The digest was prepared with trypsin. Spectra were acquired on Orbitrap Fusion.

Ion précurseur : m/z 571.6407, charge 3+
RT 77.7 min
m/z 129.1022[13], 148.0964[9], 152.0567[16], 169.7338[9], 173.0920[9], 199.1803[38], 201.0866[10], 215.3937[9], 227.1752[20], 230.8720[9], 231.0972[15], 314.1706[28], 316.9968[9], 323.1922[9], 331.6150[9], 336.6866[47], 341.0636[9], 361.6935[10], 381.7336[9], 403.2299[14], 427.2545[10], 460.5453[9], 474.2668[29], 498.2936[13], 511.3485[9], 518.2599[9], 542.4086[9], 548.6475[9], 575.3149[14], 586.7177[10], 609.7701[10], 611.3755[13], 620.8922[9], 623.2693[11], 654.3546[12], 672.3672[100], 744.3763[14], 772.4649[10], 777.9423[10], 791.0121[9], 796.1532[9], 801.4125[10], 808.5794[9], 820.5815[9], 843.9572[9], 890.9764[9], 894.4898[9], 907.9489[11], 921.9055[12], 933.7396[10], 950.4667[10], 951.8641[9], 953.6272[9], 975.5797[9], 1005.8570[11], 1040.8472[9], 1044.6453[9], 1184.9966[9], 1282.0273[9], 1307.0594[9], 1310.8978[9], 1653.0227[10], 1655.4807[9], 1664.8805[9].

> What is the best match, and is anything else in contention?
LLAELAAETEPTAANAK (0.98)

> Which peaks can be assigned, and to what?
403.2299: y4 | 474.2668: y5 +A | 575.3149: y6 +T | 672.3672: y7 +P | 336.6866: y7++ | 801.4125: y8 +E | 227.1752: b2 +LL | 427.2545: b4 +AE | 611.3755: b6 +LA | 129.1022: y1-H2O | 654.3546: y7-H2O | 894.4898: b9-H2O | 199.1803: a2 | 314.1706: int LAE

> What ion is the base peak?
m/z 672.3672, ion y7, the last 7 residues (PTAANAK), charge 1+.

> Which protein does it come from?
Glutamate-rich WD repeat-containing protein 1 (CHLRE_17g724850v5, A0A2K3CQJ9), residues 209 to 225.

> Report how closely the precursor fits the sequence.
Calculation gives m/z 571.6404, hence an error of +0.6 ppm.

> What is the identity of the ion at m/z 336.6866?
The ion y7++ gives the peak at m/z 336.6866; it corresponds to the last 7 residues (PTAANAK), charge 2+.